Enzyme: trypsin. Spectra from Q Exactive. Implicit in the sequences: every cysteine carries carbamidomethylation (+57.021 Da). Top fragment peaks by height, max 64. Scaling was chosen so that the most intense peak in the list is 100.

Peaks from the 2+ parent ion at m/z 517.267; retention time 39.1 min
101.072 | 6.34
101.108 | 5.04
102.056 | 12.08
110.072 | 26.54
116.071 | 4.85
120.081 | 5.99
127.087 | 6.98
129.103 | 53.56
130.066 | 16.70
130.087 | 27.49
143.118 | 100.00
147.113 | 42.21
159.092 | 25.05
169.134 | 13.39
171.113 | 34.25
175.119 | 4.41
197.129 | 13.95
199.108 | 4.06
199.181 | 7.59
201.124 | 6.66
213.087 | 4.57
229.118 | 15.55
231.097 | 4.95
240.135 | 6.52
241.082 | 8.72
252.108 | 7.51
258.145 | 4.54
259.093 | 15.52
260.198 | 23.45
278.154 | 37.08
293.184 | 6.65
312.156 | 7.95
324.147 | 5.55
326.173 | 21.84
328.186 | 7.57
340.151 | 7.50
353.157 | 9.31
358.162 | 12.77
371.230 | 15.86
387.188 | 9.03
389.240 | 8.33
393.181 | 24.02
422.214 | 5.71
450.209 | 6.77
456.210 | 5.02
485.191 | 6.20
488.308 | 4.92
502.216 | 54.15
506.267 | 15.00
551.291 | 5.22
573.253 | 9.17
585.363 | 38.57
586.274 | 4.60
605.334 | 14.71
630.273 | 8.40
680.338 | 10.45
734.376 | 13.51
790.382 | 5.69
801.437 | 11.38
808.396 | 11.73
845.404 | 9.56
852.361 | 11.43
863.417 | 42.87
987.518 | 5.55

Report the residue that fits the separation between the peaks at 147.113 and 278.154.
Subtraction gives 131.041, which matches the residue mass of methionine (M) (131.040).

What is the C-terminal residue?
K = lysine.

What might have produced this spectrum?
AVEEVIDMK
Certainty: near certain
Runners-up: none

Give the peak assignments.
* 101.108 = immonium K
* 102.056 = immonium E
* 129.103 = y1-H2O+
* 130.087 = y1-NH3+
* 143.118 = a2+
* 147.113 = y1+
* 171.113 = b2+
* 278.154 = y2+
* 328.186 = internal VID
* 340.151 = internal VEE-H2O
* 358.162 = internal VEE
* 393.181 = y3+
* 506.267 = y4+
* 605.334 = y5+
* 734.376 = y6+
* 845.404 = y7-H2O+
* 863.417 = y7+
Probably mixed in: KEEDAGPTNHWTDPVELK/4 at m/z 517.25, with b2+ 258.145, y2+ 260.198, b3+ 387.188, y3+ 389.240, y4+ 488.308, b4+ 502.216, b5+ 573.253, y5+ 585.363, b6+ 630.273, y7+ 801.437, y8+ 987.518